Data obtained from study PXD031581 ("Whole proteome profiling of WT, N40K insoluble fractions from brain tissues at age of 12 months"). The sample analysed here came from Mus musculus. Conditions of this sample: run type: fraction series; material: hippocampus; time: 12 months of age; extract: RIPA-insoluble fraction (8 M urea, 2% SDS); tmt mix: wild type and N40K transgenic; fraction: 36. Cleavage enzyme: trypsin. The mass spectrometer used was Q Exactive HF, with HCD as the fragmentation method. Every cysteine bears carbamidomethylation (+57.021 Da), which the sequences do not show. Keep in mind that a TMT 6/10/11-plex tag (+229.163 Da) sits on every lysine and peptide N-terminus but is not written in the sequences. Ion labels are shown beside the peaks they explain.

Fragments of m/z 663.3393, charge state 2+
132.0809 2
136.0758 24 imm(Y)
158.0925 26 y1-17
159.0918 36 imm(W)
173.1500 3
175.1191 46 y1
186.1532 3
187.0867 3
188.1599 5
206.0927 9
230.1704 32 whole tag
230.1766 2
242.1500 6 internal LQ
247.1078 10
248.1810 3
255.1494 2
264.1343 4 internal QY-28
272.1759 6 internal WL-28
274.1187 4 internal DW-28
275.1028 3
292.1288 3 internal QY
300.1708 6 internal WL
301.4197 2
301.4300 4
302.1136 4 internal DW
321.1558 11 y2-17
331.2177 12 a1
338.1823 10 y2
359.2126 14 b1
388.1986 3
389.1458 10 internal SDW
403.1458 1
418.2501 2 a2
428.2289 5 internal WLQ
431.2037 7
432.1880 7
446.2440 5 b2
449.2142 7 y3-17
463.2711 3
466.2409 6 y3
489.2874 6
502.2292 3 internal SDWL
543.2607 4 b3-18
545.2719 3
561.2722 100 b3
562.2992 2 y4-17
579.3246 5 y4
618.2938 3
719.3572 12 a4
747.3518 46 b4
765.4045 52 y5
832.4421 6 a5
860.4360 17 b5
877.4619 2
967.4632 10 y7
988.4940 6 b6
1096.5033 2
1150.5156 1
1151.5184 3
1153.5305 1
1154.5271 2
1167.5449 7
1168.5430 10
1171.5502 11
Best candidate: ESDWLQYR
Confidence: 0.99
Mods: only the fixed ones | Calculated mass: 1324.6615 Da | Mass error: +2.0 ppm | Cleavages seen: 7 of 7 | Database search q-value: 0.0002 | Neutral mass: 1324.664 Da | Order not fixed by the main ion series: none